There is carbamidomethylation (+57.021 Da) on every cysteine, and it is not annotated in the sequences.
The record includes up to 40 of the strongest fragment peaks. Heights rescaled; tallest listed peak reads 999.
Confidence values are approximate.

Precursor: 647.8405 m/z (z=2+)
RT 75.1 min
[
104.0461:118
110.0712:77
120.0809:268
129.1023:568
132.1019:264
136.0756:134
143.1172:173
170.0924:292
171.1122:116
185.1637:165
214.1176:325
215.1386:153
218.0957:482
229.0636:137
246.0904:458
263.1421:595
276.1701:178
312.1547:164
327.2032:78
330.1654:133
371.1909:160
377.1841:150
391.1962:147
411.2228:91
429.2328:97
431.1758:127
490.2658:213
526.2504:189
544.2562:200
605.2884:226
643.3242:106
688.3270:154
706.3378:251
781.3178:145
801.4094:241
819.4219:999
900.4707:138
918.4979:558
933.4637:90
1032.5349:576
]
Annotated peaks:
120.08 immonium F
132.10 y1
214.12 int VN
215.14 int TL
218.10 int NM-CO
246.09 int NM
263.14 y2
276.17 b2
312.15 int DTL-H2O
327.20 int LVN
330.17 int DTL
377.18 y3
391.20 b3
429.23 int VDTL
431.18 int DVDT
490.27 b4
605.29 b5
688.33 b6-H2O
706.34 b6
801.41 b7-H2O
819.42 b7
918.50 b8
1032.53 b9
Shortlist:
1. FKDVDTLVNML (prob. 99%)
Modifications: none; Elemental formula: C58H95N13O18S; Precursor mass error: +2.0 ppm; Intensity explained: 70%; Bond coverage: 9 of 10; Taxon: Sordaria macrospora

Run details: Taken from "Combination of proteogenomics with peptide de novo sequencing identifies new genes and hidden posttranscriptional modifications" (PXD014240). The sample was taken from Sordaria macrospora. Sample details: strain: R19027 (wild type); genotype: wild type; genome: PRJNA391581; material: mycelium; time: 7 days; medium: BMM liquid medium; method: trypsin digestion, pH 8. The digesting enzyme was trypsin.